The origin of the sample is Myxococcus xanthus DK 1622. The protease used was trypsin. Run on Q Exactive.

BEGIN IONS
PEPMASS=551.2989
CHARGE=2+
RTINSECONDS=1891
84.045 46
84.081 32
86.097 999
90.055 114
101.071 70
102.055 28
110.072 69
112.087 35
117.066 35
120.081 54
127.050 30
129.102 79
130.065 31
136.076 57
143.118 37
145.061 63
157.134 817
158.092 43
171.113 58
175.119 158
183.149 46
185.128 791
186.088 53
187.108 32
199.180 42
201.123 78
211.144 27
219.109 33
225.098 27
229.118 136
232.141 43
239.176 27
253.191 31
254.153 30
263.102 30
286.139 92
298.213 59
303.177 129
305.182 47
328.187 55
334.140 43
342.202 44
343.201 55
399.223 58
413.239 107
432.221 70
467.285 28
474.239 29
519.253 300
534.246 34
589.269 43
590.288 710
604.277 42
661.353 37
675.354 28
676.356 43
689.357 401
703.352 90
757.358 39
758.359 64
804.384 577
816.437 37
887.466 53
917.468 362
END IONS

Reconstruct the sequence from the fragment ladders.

Given a precursor m/z of 551.2989 and a charge of 2+, the neutral mass equals 1100.583 Da.

y ions: C-terminus first, starting mass water plus a proton (19.018):
y1 175.119: +156.101 = R
y2 232.141: +57.022 = G
y3 303.177: +71.036 = A
y4 432.221: +129.044 = E
y5 519.253: +87.032 = S
y6 590.288: +71.035 = A
y7 689.357: +99.069 = V
y8 804.384: +115.027 = D
y9 917.468: +113.084 = L/I
The last y ion falls 184.12 short of MH+, which corresponds to a gap that fits A + L/I (order open)

b series (read from the N-terminus; start 1.007, a proton):
b2 185.128: +184.121 = a gap that fits A + L/I (order open)
b3 298.213: +113.085 = L/I
b4 413.239: +115.026 = D

These singly charged ions give only part of the sequence: [gap 184.121]LDVASEAGR. Leu and Ile weigh the same, so both are written L.

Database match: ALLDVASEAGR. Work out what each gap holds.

AL accounts for the 184.121 gap (calc. 184.121).
The whole peptide comes to 1100.583 Da, against 1100.583 measured.

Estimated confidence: 0.99
Assignments: 84.045 imm E-H2O, 86.097 imm L/I, 102.055 imm E, 112.087 imm R-NH3, 143.118 internal-VA-CO, 157.134 a2, 158.092 y1-NH3, 171.113 internal-VA, 175.119 y1, 185.128 b2, 201.123 internal-LD-CO, 229.118 internal-LD, 232.141 y2, 286.139 internal-DVA, 298.213 b3, 303.177 y3, 328.187 internal-LDV, 342.202 internal-LLD, 399.223 internal-LDVA, 413.239 b4, 432.221 y4, 519.253 y5, 590.288 y6, 689.357 y7, 804.384 y8, 917.468 y9